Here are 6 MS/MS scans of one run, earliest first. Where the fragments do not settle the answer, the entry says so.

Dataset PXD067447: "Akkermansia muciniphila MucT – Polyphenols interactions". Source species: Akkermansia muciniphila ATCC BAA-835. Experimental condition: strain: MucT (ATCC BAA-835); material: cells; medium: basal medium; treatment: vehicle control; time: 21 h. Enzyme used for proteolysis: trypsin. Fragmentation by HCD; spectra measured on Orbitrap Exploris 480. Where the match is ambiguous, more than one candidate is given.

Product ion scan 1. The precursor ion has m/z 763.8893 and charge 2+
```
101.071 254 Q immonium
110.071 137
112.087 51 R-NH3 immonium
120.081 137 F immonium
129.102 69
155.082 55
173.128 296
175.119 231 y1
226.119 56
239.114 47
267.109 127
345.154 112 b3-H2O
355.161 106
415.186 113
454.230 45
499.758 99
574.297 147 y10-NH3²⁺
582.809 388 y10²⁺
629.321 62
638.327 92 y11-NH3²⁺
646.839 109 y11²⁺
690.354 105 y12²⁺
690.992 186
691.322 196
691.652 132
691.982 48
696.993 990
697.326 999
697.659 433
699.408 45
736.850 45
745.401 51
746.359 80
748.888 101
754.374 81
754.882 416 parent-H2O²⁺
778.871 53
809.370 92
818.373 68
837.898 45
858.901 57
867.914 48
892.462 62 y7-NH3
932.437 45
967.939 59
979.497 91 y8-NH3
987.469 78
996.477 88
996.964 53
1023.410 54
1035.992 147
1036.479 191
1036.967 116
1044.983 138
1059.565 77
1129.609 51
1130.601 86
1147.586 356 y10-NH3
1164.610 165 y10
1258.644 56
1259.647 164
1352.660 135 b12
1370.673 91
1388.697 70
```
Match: FSQPASQYSSLRR (confidence 0.90)

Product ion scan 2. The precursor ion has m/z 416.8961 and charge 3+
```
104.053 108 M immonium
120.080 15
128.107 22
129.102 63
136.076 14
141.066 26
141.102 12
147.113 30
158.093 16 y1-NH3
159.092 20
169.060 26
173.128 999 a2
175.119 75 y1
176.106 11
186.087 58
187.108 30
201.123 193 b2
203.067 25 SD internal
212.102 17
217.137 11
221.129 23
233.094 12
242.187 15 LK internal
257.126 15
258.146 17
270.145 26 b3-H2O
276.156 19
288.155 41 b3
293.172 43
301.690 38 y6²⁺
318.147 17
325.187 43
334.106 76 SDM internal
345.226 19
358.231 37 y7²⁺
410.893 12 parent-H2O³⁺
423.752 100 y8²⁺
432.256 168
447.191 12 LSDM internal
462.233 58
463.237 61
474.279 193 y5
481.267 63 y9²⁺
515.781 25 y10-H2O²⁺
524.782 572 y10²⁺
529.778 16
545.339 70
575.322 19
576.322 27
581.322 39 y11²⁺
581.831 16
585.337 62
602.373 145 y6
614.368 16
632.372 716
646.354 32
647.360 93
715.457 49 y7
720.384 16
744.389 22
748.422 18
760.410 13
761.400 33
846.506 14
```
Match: SLSDMLKGKGGR (confidence 0.99)
Probable co-eluting peptide: ANALWEK, charge 2, m/z 416.22; its peaks: 147.113 -> y1; 186.087 -> b2; 257.126 -> b3; 276.156 -> y2; 462.233 -> y3; 575.322 -> y4; 646.354 -> y5

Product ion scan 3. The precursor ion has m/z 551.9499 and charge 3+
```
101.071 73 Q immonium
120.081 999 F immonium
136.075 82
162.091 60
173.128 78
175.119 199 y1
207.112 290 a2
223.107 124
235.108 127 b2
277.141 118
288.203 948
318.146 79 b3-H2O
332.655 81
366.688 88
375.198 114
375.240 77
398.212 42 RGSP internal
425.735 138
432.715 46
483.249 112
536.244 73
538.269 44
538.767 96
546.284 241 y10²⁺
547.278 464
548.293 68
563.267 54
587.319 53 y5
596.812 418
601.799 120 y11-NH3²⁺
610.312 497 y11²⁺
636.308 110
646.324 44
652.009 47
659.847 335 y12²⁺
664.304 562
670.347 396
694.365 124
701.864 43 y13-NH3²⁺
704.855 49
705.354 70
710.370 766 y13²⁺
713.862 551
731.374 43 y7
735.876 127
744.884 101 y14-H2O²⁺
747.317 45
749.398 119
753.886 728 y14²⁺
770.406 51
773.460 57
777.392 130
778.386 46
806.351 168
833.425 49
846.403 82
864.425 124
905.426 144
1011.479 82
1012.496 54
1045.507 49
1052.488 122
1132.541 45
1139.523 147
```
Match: FSTVQGFRGSPDTVR (confidence 0.99)
Probable co-eluting peptide: SYREQISFVQDRPGHDLR, charge 4, m/z 551.53; its peaks: 288.203 -> y2; 536.244 -> b4; 664.304 -> b5; 694.365 -> y6; 777.392 -> b6; 864.425 -> b7

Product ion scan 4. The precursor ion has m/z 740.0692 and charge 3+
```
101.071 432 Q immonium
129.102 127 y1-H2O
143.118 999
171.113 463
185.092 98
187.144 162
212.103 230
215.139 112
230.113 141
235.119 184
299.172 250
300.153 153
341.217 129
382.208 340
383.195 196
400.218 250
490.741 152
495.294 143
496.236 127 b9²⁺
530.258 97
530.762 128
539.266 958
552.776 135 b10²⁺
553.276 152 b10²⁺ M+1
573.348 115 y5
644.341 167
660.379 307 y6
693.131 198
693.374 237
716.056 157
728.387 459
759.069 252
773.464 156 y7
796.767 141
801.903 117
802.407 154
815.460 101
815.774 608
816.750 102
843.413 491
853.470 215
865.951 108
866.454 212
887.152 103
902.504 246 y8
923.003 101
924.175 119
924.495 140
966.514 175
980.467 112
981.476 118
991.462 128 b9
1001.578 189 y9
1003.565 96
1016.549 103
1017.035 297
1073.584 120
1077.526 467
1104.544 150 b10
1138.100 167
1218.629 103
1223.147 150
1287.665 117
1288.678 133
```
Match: AAAQTDRYNILVEISGVNRK (confidence 0.90)

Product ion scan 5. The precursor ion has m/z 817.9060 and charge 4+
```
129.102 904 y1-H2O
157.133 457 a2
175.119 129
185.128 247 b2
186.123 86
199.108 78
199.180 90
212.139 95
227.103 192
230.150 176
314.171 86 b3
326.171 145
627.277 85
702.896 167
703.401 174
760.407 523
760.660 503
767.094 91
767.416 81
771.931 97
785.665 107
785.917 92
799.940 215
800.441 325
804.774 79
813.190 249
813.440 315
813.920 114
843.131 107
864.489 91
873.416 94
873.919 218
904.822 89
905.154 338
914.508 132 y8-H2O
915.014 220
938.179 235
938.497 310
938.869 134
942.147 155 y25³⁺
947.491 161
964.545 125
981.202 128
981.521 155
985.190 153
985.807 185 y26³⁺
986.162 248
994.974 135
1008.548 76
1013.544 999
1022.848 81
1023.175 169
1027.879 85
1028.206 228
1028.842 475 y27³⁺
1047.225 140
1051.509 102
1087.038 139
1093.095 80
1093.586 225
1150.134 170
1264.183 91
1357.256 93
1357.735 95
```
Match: AIEMGMSTLREDGLRNIYDGNTTIEEVLK (confidence 0.60)

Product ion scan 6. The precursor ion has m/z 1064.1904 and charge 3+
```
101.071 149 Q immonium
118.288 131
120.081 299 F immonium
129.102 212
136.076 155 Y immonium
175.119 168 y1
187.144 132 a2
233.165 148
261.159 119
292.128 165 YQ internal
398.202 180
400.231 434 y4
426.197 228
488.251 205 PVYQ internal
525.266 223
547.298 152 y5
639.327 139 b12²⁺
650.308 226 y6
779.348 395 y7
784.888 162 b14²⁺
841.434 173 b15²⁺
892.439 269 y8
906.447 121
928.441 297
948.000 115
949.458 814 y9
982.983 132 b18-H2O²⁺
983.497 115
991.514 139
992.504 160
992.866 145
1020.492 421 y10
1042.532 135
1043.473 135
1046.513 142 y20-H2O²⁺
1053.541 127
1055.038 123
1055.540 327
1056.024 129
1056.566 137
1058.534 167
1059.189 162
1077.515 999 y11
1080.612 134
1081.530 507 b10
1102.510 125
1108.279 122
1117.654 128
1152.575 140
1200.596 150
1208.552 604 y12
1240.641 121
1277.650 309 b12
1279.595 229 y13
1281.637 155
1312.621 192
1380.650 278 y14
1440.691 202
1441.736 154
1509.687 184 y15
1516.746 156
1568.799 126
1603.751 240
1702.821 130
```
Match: TLNPRDPESAPVYQLETAMGAGIECFPGAR (confidence 0.90)